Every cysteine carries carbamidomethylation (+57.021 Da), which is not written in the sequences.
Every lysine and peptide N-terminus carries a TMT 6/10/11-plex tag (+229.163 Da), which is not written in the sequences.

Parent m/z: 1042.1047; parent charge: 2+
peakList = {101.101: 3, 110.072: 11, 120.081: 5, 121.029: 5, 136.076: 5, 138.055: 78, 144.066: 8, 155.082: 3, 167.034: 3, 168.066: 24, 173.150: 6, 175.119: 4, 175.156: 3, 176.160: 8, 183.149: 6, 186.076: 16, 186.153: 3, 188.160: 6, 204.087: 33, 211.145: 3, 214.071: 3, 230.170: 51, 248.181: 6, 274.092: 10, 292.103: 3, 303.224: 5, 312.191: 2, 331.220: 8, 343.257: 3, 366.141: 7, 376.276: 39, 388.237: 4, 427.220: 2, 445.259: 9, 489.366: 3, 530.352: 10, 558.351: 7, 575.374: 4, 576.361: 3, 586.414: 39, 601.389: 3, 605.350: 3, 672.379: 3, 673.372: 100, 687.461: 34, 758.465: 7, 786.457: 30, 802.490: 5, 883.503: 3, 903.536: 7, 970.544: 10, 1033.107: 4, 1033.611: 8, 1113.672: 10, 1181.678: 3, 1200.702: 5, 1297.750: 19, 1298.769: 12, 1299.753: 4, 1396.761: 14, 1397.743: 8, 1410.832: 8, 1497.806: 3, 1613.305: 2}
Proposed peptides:
- TGGLDLPSPITDTPLK (99%)
Elemental formula: C88[13C]8H161N19[15N]2O29
Calculated mass: 2082.1978 Da
Precursor error: -1.4 ppm
Explained intensity: 60%
Bonds covered: 14 of 15
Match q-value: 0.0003
Protein match: Procollagen C-endopeptidase enhancer (PCOLCE, A0A8C0YXT5)
Residues: 400-415
Protein's organism: Canis lupus
Neutral mass: 2082.195 Da
Residues the ladder does not order: P9-I10
Peak labels:
y1 376.276
y2 489.366
y3 586.414
y4 687.461
y5 802.490
y6 903.536
y8 1113.672
y9 1200.702
y10 1297.750
y11 1410.832
b1 331.220
b2 388.237
b3 445.259
b4 558.351
b5 673.372
b6 786.457
b7 883.503
b8 970.544
b12 1396.761
b13 1497.806
a1 303.224
a4 530.352
a6 758.465
precursor-H2O²⁺ 1033.107
precursor-NH3²⁺ 1033.611
int. LP-CO 183.149
int. LP 211.145
int. PIT 312.191
int. PITD 427.220
cleaved tag 230.170

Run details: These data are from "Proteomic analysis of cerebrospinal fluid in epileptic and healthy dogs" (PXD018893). The sample derives from Canis lupus familiaris. The proteins underwent trypsin digestion. Source instrument: Q Exactive Plus.